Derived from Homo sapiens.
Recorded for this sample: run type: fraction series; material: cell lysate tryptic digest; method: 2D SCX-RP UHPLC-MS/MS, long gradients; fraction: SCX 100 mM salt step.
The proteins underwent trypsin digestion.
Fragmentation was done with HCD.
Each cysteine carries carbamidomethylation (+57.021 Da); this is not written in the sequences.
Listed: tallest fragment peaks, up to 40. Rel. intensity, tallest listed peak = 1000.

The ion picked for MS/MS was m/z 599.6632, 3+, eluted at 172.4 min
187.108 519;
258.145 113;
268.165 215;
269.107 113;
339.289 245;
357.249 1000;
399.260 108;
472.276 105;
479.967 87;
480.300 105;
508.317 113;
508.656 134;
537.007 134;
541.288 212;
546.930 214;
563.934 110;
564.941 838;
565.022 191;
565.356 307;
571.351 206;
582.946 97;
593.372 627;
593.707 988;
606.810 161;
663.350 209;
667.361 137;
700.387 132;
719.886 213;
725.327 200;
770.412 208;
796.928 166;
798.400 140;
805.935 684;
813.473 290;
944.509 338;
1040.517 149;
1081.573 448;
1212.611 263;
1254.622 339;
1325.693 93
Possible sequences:
1) SVATLLMHMLQ[+0.9840]VDPLK (99%)
Modified residues: deamidation on Q11
Theoretical neutral mass: 1795.9576 Da
Precursor mass error: +5.6 ppm
Protein's organism: Homo sapiens
Ion assignments: b2 at 187.11 | b3 at 258.15 | int MH at 269.11 | y3 at 357.25 | int ATLL at 399.26 | b5 at 472.28 | y9++ at 541.29 | y10++ at 606.81 | b12++ at 663.35 | y6 at 700.39 | y12++ at 719.89 | y13++ at 770.41 | y14-H2O++ at 796.93 | y14++ at 805.94 | y7 at 813.47 | y8 at 944.51 | y9 at 1081.57 | y10 at 1212.61 | b12 at 1325.69